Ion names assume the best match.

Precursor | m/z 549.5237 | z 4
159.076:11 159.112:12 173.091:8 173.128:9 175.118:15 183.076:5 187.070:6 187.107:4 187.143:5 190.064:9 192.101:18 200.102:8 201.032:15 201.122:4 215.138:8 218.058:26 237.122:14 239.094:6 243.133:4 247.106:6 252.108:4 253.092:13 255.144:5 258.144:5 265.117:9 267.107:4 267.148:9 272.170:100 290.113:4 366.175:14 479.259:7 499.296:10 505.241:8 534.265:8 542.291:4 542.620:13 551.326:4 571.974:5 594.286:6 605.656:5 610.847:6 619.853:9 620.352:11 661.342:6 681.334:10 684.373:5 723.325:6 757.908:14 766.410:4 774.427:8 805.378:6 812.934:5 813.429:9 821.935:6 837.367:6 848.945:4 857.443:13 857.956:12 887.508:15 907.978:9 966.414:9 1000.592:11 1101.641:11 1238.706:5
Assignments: 505.24 (y4), 661.34 (y5 +R), 774.43 (y6 +L), 887.51 (y7 +L), 1000.59 (y8 +I), 1101.64 (y9 +T), 551.33 (y9 2+), 1238.71 (y10 +H), 619.85 (y10 2+), 684.37 (y11 2+ +E), 757.91 (y12 2+ +F), 821.94 (y13 2+ +Q), 571.97 (y14 3+ +A), 907.98 (y15 2+ +T), 605.66 (y15 3+), 218.06 (b2 +GC(cam)), 290.11 (y2-NH3), 610.85 (y10-H2O 2+), 812.93 (y13-H2O 2+), 813.43 (y13-NH3 2+), 848.95 (y14-NH3 2+), 190.06 (a2), 620.35 (y10 2+ 13C)
Potential peptides:
* GC(cam)YTAQFEHTILLRPTC(cam)K | 0.99
Modifications: carbamidomethylation on C2 and carbamidomethylation on C17
Chemical formula: C96H151N27O28S2
Theoretical neutral mass: 2194.0663 Da
Explained intensity: 31%
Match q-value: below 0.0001
From protein: Methionine aminopeptidase 2 (METAP2, A0A671WX45)
Location: 470-487
Observed mass: 2194.066 Da
Residues whose order the peaks leave open: G1-C2, P15-K18

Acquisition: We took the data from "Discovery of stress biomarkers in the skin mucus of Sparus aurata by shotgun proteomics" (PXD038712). Material from Sparus aurata was analysed. The sample: material: skin mucus; treatment: repeated net-handling. Protease: trypsin. Run on Q Exactive.